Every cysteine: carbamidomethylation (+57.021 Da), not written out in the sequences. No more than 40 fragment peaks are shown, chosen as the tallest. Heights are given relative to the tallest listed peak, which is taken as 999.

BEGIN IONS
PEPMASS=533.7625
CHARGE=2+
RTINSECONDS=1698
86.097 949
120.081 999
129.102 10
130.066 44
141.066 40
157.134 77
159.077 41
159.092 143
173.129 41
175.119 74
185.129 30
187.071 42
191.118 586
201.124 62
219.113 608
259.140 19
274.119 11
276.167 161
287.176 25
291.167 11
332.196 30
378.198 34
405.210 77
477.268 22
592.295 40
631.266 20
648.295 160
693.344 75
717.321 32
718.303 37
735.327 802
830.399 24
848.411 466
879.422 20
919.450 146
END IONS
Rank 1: FAISNEETR
Confidence in the match: 99%
Modifications: none; Chemical formula: C45H71N13O17; Monoisotopic mass: 1065.5091 Da; Error: +1.3 ppm; Bonds covered: 7 of 8; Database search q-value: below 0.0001; Measured neutral mass: 1065.510 Da; Order taken from the database: N5-E6
Fragment matches: 120.081 -> imm. F | 86.097 -> imm. L/I | 735.327 -> y6 | 219.113 -> b2 | 191.118 -> a2 | 848.411 -> y7 | 276.167 -> y2 | 648.295 -> y5 | 919.450 -> y8 | 157.134 -> int. AI-CO | 405.210 -> y3 | 175.119 -> y1 | 201.124 -> int. IS | 173.129 -> int. IS-CO | 718.303 -> y6-NH3 | 717.321 -> y6-H2O | 185.129 -> int. AI | 332.196 -> b3 | 830.399 -> y7-H2O | 631.266 -> y5-NH3 | 259.140 -> y2-NH3

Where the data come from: The sample was obtained from Paracoccus denitrificans PD1222. Sample details: strain: PD1222; material: cells; time: mid-exponential phase; extract: SDS lysate, tryptic peptides (SP3). Proteolysis: trypsin. Tandem mass spectra were obtained on Q Exactive.